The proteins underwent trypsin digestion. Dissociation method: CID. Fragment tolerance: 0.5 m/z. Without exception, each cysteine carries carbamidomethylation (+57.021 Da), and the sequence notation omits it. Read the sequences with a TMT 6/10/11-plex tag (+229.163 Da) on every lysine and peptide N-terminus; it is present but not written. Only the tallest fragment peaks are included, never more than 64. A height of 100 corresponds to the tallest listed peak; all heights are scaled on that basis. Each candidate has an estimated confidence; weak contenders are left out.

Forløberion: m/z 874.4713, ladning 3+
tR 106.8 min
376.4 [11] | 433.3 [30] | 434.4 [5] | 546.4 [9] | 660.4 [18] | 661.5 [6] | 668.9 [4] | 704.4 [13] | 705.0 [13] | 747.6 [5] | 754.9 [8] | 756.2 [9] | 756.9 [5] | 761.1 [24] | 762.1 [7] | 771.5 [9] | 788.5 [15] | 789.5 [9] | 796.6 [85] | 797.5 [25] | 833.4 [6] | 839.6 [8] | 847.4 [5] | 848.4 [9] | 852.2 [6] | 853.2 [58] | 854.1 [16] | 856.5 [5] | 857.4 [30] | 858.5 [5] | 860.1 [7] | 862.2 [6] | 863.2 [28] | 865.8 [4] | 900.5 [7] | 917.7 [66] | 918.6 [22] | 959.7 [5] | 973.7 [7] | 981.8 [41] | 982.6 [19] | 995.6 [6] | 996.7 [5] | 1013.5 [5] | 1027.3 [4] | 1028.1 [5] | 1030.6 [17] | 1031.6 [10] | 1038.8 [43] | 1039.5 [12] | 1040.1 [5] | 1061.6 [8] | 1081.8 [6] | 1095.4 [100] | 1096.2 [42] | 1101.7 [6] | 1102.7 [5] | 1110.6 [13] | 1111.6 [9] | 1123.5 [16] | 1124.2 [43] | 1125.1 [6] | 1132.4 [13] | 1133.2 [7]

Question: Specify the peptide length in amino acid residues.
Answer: The peptide is 20 residues long.

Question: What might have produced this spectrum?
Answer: HPDVSMVDPEALAIEQNLGK, almost certain, 99%

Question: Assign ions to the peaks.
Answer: {"376.4": "y1+", "433.3": "y2+", "434.4": "y2+ isotope", "546.4": "y3+", "660.4": "y4+ or b4-H2O+", "668.9": "b10++", "704.4": "b11++", "761.1": "b12++", "771.5": "y5-NH3+", "788.5": "y5+", "789.5": "y5+ isotope", "796.6": "b13++", "853.2": "b14++", "900.5": "y6-NH3+", "917.7": "b15++ or y6+", "981.8": "b16++", "995.6": "b7+", "1030.6": "y7+", "1031.6": "y7+ isotope", "1038.8": "b17++", "1095.4": "b18++", "1101.7": "y8+", "1102.7": "y8+ isotope", "1110.6": "b8+", "1111.6": "b8+ isotope", "1123.5": "b19++"}

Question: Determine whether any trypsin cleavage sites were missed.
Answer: Missed sites: 0.

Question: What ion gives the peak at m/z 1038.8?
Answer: m/z 1038.8 = b17++; the first 17 residues (HPDVSMVDPEALAIEQN), charge 2+.